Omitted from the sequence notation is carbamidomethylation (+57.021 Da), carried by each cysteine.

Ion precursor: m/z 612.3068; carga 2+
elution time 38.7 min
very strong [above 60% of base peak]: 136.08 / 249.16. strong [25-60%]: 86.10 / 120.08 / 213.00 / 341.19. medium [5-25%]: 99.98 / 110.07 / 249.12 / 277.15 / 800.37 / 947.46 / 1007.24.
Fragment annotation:
341.19,y3 +HGK
800.37,y8
947.46,y9 +F
277.15,b2 +YI
249.16,a2
86.10,imm(L/I)
110.07,imm(H)
120.08,imm(F)
136.08,imm(Y)
Call: YIFETASAHGK [high, 90%]
Mods: none; Molecular formula: C56H82N14O17; Mass error: +0.7 ppm; Share of listed intensity explained: 83%; Bonds covered: 3 of 10; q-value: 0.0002; Measured neutral mass: 1222.599 Da; Order not fixed by the main ion series: Y1-I2, E4-A8, H9-K11

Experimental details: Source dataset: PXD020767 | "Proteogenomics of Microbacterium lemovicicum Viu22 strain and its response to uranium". Organism: Microbacterium sp. LEw-1055. Sample conditions: strain: Viu22. Digestion was done with trypsin. Instrument = Q Exactive HF.